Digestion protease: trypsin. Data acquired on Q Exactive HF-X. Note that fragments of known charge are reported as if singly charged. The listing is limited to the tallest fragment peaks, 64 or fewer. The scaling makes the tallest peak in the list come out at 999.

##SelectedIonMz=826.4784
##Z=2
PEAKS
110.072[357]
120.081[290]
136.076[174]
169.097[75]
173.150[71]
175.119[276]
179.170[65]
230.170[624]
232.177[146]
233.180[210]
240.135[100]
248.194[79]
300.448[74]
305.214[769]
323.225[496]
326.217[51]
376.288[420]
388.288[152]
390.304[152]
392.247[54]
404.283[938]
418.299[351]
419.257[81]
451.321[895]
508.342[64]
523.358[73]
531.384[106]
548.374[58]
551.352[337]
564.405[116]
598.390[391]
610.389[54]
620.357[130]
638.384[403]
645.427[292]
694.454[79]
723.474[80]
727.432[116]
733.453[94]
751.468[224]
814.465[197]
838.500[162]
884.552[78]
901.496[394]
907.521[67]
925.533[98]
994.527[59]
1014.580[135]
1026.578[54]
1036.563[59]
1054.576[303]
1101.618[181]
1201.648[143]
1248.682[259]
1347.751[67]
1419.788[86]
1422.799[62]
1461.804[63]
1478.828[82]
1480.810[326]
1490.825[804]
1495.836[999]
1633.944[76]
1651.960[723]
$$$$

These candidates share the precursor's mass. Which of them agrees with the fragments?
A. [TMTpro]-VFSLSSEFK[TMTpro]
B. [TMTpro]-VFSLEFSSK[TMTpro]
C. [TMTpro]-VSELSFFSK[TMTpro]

[TMTpro]-VFSLSSEFK[TMTpro], listed as A. Matched fragment ions of the b and y series: 16 for A, 10 for B and 6 for C.

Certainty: almost certain
Assignments:
- y1, 451.321
- y2, 598.390
- y3, 727.432
- y4, 814.465
- y5, 901.496
- y6, 1014.580
- y7, 1101.618
- y8, 1248.682
- b1, 404.283
- b2, 551.352
- b3, 638.384
- b4, 751.468
- b5, 838.500
- b6, 925.533
- b7, 1054.576
- b8, 1201.648
- b4-H2O, 733.453
- b6-H2O, 907.521
- b7-H2O, 1036.563
- a1, 376.288
- a2, 523.358
- a3, 610.389
- a4, 723.474
- a7, 1026.578
- precursor, 1651.960
- Imm-F, 120.081
- whole tag, 305.214